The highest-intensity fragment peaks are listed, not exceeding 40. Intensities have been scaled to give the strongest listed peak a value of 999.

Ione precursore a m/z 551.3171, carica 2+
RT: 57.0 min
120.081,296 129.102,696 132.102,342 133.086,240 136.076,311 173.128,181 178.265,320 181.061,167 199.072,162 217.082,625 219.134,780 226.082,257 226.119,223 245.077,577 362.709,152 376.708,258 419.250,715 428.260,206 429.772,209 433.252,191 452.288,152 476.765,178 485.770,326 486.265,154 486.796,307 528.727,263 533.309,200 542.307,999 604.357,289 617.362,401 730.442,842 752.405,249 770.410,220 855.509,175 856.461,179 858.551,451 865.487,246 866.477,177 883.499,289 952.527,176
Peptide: ENKLREISL
How sure: 99%
PTMs: none | Chemical formula: C47H84N14O16 | Calculated mass: 1100.6190 Da | Cleavages seen: 7 of 8 | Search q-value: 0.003 | Organism: Homo sapiens | Precursor neutral mass: 1100.620 Da
Fragment annotation:
120.081,296(n/a) 129.102,696(n/a) 132.102,342(y1) 133.086,240(n/a) 136.076,311(n/a) 173.128,181(n/a) 178.265,320(n/a) 181.061,167(n/a) 199.072,162(n/a) 217.082,625(n/a) 219.134,780(y2) 226.082,257(b2-H2O) 226.119,223(n/a) 245.077,577(n/a) 362.709,152(n/a) 376.708,258(b6-H2O^2) 419.250,715(n/a) 428.260,206(n/a) 429.772,209(y7^2) 433.252,191(b7-H2O^2) 452.288,152(n/a) 476.765,178(b8-H2O^2) 485.770,326(b8^2) 486.265,154(int. REIS) 486.796,307(y8^2) 528.727,263(n/a) 533.309,200(n/a) 542.307,999(precursor-H2O^2) 604.357,289(n/a) 617.362,401(y5) 730.442,842(y6) 752.405,249(b6-H2O) 770.410,220(b6) 855.509,175(a7) 856.461,179(n/a) 858.551,451(n/a) 865.487,246(b7-H2O) 866.477,177(b7-NH3) 883.499,289(b7) 952.527,176(b8-H2O)

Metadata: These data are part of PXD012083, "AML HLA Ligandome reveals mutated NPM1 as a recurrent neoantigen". Sampled organism(s): Homo sapiens. Experimental condition: clinical group: acute myeloid leukemia; extract: HLA-bound peptides (immunoprecipitation). The peptides were not produced by a protease digestion step. Ions fragmented via HCD.